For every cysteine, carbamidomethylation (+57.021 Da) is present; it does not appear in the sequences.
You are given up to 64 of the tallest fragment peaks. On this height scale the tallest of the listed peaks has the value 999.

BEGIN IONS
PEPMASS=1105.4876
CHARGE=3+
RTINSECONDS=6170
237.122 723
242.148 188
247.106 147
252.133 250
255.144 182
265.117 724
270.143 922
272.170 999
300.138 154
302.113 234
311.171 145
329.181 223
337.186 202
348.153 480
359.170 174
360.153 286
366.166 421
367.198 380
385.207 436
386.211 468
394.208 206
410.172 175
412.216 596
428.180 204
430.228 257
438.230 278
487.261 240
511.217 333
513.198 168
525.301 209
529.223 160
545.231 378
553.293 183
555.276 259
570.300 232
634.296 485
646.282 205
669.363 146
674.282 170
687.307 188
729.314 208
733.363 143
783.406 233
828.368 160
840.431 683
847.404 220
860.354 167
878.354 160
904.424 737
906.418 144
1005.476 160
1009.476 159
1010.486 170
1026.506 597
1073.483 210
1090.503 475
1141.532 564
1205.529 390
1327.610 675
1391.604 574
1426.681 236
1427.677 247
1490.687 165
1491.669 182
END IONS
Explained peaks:
  237.122 a2
  247.106 b2-H2O
  255.144 y2-NH3
  265.117 b2
  272.170 y2
  302.113 int(WD)
  348.153 b3-H2O
  359.170 int(PFN)
  360.153 int(DPF)
  366.166 b3
  386.211 y3
  428.180 int(YTY)
  487.261 y4
  511.217 b4-H2O
  513.198 int(YYAD)
  529.223 b4
  545.231 int(PFNGE)
  570.300 y5-CH4SO
  634.296 y5
  646.282 int(PFNGET)
  669.363 y6-CH4SO
  674.282 b5-H2O
  687.307 y11-H2O 2+
  733.363 y6
  783.406 y7-CH4SO
  840.431 y8-CH4SO
  847.404 y7
  860.354 b7-H2O
  878.354 b7
  904.424 y8
  1026.506 y9-CH4SO
  1073.483 y9-NH3
  1090.503 y9
  1141.532 y10-CH4SO
  1205.529 y10
  1327.610 y11-CH4SO
  1391.604 y11
  1426.681 y12-CH4SO
  1427.677 y12-CH4SO iso1
  1490.687 y12
Interpretation: TYTYYADPFNGETTSLVWDWGNVM(ox)TNPR (confidence 99%)
PTMs: oxidation on M24; Formula: C150H208N36O48S; Calculated mass: 3313.4662 Da; Error: -7.6 ppm; Explained intensity: 69%; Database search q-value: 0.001; Taxon: Nitrospira moscoviensis; Neutral mass: 3313.441 Da; Order not shown by the fragments: T1-Y2, Y5-D7, P8-L16, P27-R28

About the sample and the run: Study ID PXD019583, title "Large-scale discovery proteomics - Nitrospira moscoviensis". The sample was prepared from Nitrospira moscoviensis. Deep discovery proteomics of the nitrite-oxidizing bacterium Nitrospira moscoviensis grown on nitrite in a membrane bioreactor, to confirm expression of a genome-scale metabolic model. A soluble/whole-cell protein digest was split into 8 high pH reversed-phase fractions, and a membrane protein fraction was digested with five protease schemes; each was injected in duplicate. Protein digestion was performed with trypsin. Measured on Q Exactive.